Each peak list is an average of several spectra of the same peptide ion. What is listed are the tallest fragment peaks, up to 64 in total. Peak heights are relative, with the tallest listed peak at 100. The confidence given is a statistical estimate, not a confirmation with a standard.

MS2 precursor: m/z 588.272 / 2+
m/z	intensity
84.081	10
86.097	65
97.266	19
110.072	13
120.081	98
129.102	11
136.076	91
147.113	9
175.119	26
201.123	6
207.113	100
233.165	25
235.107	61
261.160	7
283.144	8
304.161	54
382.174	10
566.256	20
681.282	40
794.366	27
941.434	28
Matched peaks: y1 (175.119) | y2 (304.161) | y4 (566.256) | y5 (681.282) | y6 (794.366) | y7 (941.434) | b2 (235.107) | b3 (382.174) | a2 (207.113) | FL-CO internal (233.165) | FL internal (261.160) | imm L/I (86.097) | imm F (120.081) | imm Y (136.076)
Candidate: AYFLDFDER
Assignment confidence: 99%
Competing matches: none
PTMs: none; Monoisotopic mass: 1174.5295 Da; Matched intensity: 89%; Protein: mRNA interferase toxin RelE (relE, P0C077); Residues: 2-10; Taxon: Escherichia coli; Stretches of unproven order: A1-Y2, F6-D7

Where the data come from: The sample was taken from Escherichia coli. These are HCD spectra.